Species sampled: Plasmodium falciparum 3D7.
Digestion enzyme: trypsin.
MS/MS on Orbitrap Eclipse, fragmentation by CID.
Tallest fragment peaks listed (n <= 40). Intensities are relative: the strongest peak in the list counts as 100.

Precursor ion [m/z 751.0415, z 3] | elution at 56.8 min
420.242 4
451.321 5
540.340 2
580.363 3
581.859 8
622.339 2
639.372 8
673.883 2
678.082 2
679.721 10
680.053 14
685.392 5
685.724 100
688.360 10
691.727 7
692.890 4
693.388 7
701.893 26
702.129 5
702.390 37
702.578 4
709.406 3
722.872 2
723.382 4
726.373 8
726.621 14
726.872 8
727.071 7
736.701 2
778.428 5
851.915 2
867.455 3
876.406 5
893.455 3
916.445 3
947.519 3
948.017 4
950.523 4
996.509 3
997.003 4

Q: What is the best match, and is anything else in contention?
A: [TMTpro]-DINK[TMTpro]T[Phospho]DS[Phospho]EEK[TMTpro], almost certain, 99%

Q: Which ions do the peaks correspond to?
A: [(420.242, "b1"), (451.321, "y1"), (540.340, "b4(2+)"), (580.363, "y2"), (581.859, "b5-H3PO4(2+)"), (622.339, "b5-NH3(2+)"), (639.372, "b6-H3PO4(2+)"), (688.360, "b6(2+)"), (709.406, "y3"), (722.872, "b7-H3PO4(2+)"), (778.428, "y4-H3PO4"), (851.915, "b9-H3PO4(2+)"), (867.455, "y9-H3PO4(2+)"), (876.406, "y4"), (893.455, "y5-H3PO4"), (916.445, "y9(2+)")]

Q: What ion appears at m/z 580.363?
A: You are looking at y2 at m/z 580.363, which corresponds to the last 2 residues (EK), charge 1+.

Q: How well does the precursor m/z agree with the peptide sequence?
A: The theoretical m/z is 751.0407, which gives an error of +1.0 ppm.